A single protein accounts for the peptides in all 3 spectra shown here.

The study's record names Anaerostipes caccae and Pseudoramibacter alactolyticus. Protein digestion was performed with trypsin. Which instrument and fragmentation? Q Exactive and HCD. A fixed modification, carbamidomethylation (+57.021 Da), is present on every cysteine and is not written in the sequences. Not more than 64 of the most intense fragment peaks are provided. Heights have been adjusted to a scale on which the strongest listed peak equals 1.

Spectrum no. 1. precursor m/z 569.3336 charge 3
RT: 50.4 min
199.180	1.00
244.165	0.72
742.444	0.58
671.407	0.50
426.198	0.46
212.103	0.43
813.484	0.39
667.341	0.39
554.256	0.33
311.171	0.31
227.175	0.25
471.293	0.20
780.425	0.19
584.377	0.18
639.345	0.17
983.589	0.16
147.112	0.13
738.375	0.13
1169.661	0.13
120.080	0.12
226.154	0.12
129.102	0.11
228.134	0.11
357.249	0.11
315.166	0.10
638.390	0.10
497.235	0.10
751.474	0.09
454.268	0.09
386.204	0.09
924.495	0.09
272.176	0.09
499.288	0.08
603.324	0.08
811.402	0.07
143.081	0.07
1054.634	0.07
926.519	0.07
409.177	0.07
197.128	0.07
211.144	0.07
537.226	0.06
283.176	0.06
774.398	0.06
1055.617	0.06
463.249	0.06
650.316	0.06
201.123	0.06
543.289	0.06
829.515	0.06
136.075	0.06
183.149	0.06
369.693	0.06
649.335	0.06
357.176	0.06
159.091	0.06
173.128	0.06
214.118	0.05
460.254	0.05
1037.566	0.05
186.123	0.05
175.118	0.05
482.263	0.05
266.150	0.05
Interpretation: IIPNVDAGLAASLNLPK [0.99]
Identified fragments: 129.102 y1-H2O, 143.081 internal-AA, 147.112 y1, 173.128 internal-SL-CO, 183.149 internal-IP-CO, 186.123 internal-NV-CO, 199.180 a2, 201.123 internal-SL, 211.144 internal-IP, 212.103 internal-PN, 214.118 internal-NV, 226.154 y2-H2O, 227.175 b2, 228.134 internal-LN, 244.165 y2, 311.171 internal-PNV, 315.166 internal-SLN, 357.176 internal-DAGL, 357.249 y3, 386.204 internal-ASLN, 426.198 internal-PNVD, 454.268 y4-NH3, 471.293 y4, 497.235 internal-PNVDA, 554.256 internal-PNVDAG, 584.377 y5, 671.407 y6, 742.444 y7, 780.425 b8, 813.484 y8, 983.589 y10, 1054.634 y11, 1169.661 y12

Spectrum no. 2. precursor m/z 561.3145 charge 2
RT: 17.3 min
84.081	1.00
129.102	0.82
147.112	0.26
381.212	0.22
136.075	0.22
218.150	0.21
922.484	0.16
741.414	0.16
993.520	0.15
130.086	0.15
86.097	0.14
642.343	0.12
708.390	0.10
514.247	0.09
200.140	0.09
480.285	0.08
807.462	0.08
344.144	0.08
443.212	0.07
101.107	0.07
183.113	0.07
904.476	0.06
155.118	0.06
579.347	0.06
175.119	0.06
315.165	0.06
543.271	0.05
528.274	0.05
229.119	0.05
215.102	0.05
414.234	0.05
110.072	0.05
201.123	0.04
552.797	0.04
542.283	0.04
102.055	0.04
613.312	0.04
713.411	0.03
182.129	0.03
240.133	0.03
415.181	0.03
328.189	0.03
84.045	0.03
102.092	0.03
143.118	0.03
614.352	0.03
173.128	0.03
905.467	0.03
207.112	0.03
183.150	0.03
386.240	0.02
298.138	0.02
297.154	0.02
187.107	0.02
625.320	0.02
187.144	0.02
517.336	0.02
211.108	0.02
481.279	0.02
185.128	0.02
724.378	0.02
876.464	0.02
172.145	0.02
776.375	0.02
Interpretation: KADVEVVYAK [0.99]
Identified fragments: 84.045 imm(E-H2O), 84.081 imm(K-NH3), 101.107 a1, 102.055 imm(E), 129.102 y1-H2O, 130.086 y1-NH3, 136.075 imm(Y), 147.112 y1, 172.145 a2, 182.129 b2-H2O, 183.113 b2-NH3, 187.107 internal-DV-CO, 200.140 b2, 201.123 y2-NH3, 211.108 internal-VE-H2O, 215.102 internal-DV, 218.150 y2, 229.119 internal-VE, 297.154 b3-H2O, 298.138 b3-NH3, 315.165 b3, 344.144 internal-DVE, 381.212 y3, 386.240 a4, 414.234 b4, 415.181 internal-ADVE, 443.212 internal-DVEV, 480.285 y4, 543.271 b5, 552.797 precursor-NH3++, 579.347 y5, 614.352 a6, 625.320 b6-NH3, 642.343 b6, 708.390 y6, 724.378 b7-NH3, 741.414 b7, 807.462 y7, 904.476 b8, 905.467 y8-NH3, 922.484 y8, 993.520 y9

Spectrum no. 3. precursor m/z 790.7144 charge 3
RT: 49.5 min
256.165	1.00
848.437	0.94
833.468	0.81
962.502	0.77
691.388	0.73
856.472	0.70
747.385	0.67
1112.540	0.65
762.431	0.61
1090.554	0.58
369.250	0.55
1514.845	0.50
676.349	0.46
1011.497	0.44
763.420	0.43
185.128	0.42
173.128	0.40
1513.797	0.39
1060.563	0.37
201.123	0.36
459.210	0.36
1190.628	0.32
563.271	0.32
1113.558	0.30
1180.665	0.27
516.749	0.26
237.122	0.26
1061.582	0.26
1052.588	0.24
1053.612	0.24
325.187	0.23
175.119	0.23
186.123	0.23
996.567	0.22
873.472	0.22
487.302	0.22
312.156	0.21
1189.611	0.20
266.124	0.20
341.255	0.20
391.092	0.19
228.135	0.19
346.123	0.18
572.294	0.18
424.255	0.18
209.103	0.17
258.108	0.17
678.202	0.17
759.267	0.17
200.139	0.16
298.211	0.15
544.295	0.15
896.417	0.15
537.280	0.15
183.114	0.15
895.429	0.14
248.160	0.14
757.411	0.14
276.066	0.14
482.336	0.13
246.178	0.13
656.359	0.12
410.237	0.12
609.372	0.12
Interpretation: AIALITADCDDVTYTALDEATK [0.90]
Identified fragments: 185.128 b2, 248.160 y2, 256.165 b3, 298.211 internal-IAL, 341.255 a4, 369.250 b4, 391.092 internal-DCD, 482.336 b5, 563.271 y5, 676.349 y6, 747.385 y7, 848.437 y8, 1011.497 y9, 1112.540 y10

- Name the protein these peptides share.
  BMC domain protein (HMP0721_1632, E6MI99, Pseudoramibacter alactolyticus).

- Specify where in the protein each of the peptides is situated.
  IIPNVDAGLAASLNLPK (15-31), AIALITADCDDVTYTALDEATK (35-56), KADVEVVYAK (57-66).

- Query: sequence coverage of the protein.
  The sequence coverage is 49 of 216 residues, equal to 23%.